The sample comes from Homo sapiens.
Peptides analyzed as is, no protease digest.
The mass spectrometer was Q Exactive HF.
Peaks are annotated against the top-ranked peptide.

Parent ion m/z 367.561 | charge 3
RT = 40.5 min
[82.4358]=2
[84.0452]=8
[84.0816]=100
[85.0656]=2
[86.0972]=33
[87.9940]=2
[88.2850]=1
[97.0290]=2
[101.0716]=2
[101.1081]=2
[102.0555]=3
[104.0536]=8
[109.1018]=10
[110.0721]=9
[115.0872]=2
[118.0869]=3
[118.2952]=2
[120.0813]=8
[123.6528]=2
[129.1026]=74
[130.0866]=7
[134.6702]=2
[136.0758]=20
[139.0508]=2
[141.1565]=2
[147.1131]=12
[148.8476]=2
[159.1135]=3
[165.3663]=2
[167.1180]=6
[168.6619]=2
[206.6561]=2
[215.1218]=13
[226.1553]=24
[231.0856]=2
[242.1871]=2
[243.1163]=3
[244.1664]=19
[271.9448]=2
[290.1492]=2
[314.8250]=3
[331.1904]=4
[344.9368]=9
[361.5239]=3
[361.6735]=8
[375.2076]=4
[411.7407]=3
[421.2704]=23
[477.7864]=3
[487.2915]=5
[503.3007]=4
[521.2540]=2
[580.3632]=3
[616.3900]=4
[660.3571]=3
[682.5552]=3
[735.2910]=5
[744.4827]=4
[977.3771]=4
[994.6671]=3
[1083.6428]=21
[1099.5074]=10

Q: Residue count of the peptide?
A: 9 residues in total.

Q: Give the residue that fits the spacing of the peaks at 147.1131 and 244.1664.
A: That is a gap of 97.0533, so it matches proline (P) (residue mass 97.0528).

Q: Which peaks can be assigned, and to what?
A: 147.1131 y1 +K, 244.1664 y2 +P, 375.2076 y3 +M, 503.3007 y4 +K, 616.3900 y5 +I, 744.4827 y6 +K, 421.2704 y7++ +P, 477.7864 b8++, 129.1026 y1-H2O, 130.0866 y1-NH3, 226.1553 y2-H2O, 243.1163 b2-NH3, 580.3632 b5-H2O, 101.1081 a1, 84.0816 imm. K-NH3, 86.0972 imm. L/I, 104.0536 imm. M

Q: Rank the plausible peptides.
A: KMPKIKMPK - secure, 99%